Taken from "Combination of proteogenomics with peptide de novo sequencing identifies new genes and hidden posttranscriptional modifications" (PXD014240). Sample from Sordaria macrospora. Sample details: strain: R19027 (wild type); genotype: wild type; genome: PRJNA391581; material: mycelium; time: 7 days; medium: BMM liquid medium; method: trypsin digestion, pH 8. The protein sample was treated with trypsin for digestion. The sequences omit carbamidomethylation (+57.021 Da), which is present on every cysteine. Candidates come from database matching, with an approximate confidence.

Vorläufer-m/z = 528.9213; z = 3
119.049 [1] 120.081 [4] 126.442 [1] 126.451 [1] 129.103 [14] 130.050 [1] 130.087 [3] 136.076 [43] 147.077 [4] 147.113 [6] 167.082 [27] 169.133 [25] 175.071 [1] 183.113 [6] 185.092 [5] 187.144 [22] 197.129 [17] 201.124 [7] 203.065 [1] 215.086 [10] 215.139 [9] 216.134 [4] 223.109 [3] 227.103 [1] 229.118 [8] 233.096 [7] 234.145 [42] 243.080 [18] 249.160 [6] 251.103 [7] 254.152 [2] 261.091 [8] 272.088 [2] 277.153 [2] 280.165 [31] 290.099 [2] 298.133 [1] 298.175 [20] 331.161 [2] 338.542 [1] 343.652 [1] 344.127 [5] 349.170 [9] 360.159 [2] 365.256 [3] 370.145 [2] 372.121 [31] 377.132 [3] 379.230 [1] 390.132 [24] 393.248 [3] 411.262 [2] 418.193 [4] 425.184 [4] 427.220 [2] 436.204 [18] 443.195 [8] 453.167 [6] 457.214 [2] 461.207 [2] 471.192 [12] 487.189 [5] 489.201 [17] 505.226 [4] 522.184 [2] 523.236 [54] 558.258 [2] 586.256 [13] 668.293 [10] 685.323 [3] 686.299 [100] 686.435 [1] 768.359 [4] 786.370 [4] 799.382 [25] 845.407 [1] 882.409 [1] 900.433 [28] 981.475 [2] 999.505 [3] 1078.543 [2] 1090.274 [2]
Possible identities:
1) EMEVPVTIYSSDSK [99%]
Elemental formula: C68H109N15O26S; Mass error: +2.0 ppm; Share of listed intensity explained: 87%; Cleavages seen: 12 of 13; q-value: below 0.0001; Protein's organism: Sordaria macrospora
Fragment ions: 129.103 y1-H2O+; 130.087 y1-NH3+; 136.076 immonium Y; 147.077 internal SS-CO; 147.113 y1+; 169.133 internal VP-CO; 175.071 internal SS; 183.113 internal VT-H2O; 187.144 internal TI-CO; 197.129 internal VP; 201.124 internal VT; 203.065 internal SD; 215.139 internal TI; 216.134 y2-H2O+; 223.109 internal YS-CO; 229.118 internal EV; 233.096 a2+; 234.145 y2+; 243.080 b2-H2O+; 249.160 internal IY-CO; 251.103 internal YS; 261.091 b2+; 272.088 internal SSD-H2O; 277.153 internal IY; 280.165 internal PVT-H2O; 290.099 internal SSD; 298.175 internal PVT; 331.161 y3-H2O+; 343.652 y6++; 349.170 y3+; 360.159 internal MEV; 372.121 b3-H2O+; 377.132 internal SSDS; 390.132 b3+; 411.262 internal PVTI; 418.193 y4-H2O+; 436.204 y4+; 457.214 internal MEVP; 461.207 a4+; 471.192 b4-H2O+; 489.201 b4+; 505.226 y5-H2O+; 523.236 y5+; 558.258 a5+; 586.256 b5+; 668.293 y6-H2O+; 685.323 b6+; 686.299 y6+; 768.359 b7-H2O+; 786.370 b7+; 799.382 y7+; 900.433 y8+; 999.505 y9+; 1078.543 y10-H2O+